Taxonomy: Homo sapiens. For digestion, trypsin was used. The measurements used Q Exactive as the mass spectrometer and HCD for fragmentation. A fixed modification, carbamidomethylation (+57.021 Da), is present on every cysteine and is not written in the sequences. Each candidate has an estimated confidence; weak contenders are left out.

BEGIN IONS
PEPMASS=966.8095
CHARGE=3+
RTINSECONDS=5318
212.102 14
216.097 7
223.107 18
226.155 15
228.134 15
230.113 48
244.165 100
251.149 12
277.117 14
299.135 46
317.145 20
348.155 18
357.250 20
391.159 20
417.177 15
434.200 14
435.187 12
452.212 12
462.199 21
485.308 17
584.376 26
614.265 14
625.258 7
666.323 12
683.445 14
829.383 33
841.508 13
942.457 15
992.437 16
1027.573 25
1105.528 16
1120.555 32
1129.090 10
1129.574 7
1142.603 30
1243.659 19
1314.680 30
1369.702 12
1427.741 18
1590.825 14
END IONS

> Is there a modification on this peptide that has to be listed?
Yes. The peptide carries the following: deamidation on N17.

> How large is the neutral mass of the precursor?
Multiplying (m/z − 1.00728) by 3 gives a neutral mass of 2897.407 Da.

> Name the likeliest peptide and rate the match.
TGASYYGEQTLHYIATN(deam)GESAVVQLPK
Confidence: very strong

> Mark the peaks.
212.102,b3-H2O
216.097,internal GAS
226.155,y2-H2O
228.134,internal VQ
230.113,b3
244.165,y2
251.149,internal LH
299.135,b4-H2O
317.145,b4
357.250,y3
462.199,b5-H2O
485.308,y4
584.376,y5
625.258,b6-H2O
683.445,y6
841.508,y8
1027.573,y10
1142.603,y11
1243.659,y12
1314.680,y13
1590.825,y15

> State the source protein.
Eukaryotic translation initiation factor 2A (EIF2A, Q9BY44), residues 246 to 272.

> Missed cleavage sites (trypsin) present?
Zero missed sites.